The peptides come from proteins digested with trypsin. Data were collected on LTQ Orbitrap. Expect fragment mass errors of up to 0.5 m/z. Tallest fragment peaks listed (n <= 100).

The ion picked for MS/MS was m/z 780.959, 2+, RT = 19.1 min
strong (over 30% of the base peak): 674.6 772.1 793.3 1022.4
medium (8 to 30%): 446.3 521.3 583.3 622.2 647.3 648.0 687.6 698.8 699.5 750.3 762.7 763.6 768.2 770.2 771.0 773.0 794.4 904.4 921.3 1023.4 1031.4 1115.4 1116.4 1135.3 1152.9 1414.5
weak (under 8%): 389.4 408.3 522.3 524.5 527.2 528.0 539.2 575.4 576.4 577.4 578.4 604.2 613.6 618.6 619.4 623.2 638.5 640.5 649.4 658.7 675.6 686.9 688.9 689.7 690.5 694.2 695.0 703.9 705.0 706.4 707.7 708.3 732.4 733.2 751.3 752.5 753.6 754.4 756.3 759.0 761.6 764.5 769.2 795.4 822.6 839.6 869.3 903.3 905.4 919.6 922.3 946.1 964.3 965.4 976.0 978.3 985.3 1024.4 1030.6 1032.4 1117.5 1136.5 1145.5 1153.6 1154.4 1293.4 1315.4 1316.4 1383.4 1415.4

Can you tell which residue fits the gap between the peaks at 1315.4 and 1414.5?
The distance between the peaks is 99.1, which fits the residue mass of valine (V), 99.1.

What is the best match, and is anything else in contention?
GPLGTLTQPIHSLVK
Posterior probability: 0.99
Close rivals: none

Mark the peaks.
p-H2O++ (772.1), y7 (793.3), y9 (1022.4), b8-H2O (750.3), y12++ (647.3), y7 iso1 (794.4), b6-H2O (521.3), y9 iso1 (1023.4), b11 (1115.4), b8 (768.2), b14 (1414.5), y10 (1135.3), y8 (921.3), y5 (583.3), y8-NH3 (904.4), y4 (446.3), b11 iso1 (1116.4), b7-H2O (622.2), b6-H2O iso1 (522.3), y10 iso1 (1136.5), b13 (1315.4), b8 iso1 (769.2), b10 (978.3), y8-NH3 iso1 (905.4), b14 iso1 (1415.4), b13 iso1 (1316.4), y8-H2O (903.3), b6 (539.2), y8 iso1 (922.3), b7-H2O iso1 (623.2)